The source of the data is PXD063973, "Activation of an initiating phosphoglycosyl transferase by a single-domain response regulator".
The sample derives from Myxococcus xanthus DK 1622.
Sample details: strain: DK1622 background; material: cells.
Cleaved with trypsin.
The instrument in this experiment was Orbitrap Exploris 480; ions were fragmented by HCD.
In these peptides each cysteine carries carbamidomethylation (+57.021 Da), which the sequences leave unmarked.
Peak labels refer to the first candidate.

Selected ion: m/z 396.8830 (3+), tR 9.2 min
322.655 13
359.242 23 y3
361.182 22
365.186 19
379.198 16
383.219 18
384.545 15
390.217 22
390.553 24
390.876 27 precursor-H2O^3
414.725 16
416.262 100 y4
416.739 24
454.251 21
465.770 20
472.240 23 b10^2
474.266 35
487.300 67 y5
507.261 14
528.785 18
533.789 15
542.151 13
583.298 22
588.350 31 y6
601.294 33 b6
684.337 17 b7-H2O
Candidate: NKAESATAGLAR (high)
Calculated mass: 1187.6258 Da
Explained intensity: 48%
Cleavages seen: 5 of 11
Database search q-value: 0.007
Protein: ThiFdomain/MoeZ/MoeB domain protein (MXAN_4069, Q1D526)
Protein positions: 74-85
Neutral mass: 1187.627 Da
Stretches of unproven order: N1-A6, A11-R12